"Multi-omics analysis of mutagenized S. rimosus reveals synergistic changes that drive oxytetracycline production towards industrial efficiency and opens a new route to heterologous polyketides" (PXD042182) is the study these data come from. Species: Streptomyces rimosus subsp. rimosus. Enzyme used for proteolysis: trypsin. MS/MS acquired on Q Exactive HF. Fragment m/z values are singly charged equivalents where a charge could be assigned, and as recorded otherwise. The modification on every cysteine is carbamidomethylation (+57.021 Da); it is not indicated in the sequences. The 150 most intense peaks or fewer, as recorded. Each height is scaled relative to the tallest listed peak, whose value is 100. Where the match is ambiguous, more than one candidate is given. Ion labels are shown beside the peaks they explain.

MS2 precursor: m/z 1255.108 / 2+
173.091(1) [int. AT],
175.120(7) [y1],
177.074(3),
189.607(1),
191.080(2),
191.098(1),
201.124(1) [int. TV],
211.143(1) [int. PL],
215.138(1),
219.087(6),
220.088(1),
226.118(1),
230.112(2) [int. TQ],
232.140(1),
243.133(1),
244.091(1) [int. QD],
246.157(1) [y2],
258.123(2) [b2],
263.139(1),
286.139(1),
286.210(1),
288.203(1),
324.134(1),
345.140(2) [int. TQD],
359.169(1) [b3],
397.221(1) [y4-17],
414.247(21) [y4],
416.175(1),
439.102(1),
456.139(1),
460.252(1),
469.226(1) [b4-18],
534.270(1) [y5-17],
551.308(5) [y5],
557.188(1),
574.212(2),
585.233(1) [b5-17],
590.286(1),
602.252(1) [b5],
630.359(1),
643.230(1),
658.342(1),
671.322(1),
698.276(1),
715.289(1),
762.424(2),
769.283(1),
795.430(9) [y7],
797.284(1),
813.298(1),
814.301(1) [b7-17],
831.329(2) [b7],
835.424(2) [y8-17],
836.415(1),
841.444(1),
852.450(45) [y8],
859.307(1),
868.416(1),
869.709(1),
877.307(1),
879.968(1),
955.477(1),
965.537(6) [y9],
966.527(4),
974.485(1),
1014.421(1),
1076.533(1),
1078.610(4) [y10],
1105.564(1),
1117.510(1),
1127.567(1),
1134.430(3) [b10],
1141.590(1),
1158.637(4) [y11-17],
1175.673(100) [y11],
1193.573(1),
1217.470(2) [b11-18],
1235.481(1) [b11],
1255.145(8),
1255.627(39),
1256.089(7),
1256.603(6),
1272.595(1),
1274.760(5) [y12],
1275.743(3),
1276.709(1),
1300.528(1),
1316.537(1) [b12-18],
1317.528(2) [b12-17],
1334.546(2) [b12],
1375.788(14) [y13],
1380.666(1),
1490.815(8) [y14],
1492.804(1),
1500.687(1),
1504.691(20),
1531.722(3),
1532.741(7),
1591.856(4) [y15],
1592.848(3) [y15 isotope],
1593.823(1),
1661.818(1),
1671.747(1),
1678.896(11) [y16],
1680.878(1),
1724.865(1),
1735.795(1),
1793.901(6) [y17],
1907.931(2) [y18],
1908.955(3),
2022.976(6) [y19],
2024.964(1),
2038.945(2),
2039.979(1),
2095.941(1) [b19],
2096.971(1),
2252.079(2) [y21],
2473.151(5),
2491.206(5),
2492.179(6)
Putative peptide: WATQDNDSTDTVPLIGPFHPAAR (firm, 99%)
Mods: none
Chemical formula: C111H165N31O36
Calculated monoisotopic mass: 2508.2034 Da
Share of listed intensity explained: 62%
Cleavages seen: 19 of 22
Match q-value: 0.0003
Organism: Streptomyces rimosus
Precursor neutral mass: 2508.201 Da
Order not shown by the fragments: W1-A2, P17-F18, P20-A21